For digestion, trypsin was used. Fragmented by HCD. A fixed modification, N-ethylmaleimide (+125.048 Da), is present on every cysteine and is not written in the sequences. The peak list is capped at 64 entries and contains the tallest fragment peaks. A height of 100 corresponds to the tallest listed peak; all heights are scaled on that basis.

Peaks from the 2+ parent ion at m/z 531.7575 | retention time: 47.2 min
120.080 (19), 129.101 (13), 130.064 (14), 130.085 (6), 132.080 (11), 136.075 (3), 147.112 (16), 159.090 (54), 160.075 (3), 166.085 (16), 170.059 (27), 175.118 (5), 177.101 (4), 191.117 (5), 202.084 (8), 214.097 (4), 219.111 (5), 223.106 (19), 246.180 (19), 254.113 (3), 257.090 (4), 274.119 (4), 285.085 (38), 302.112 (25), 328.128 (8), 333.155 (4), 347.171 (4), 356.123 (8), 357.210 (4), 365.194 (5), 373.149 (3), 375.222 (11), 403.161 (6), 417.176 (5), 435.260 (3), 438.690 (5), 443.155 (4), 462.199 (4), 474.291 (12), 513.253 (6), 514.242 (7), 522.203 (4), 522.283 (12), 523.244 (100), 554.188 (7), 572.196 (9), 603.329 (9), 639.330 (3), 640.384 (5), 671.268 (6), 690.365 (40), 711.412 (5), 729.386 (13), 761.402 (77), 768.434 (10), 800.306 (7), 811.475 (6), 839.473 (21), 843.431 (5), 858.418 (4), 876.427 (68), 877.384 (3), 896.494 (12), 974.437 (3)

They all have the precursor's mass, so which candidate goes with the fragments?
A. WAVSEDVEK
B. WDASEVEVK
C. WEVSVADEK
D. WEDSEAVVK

The answer is B.

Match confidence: 99%
Interpreted peaks:
523.244	precursor-NH3^2
761.402	y7
876.427	y8
159.090	immonium W
690.365	y6
302.112	b2
246.180	y2
147.112	y1
129.101	y1-H2O
474.291	y4
375.222	y3
603.329	y5
130.085	y1-NH3
858.418	y8-H2O
357.210	y3-H2O
274.119	a2
373.149	b3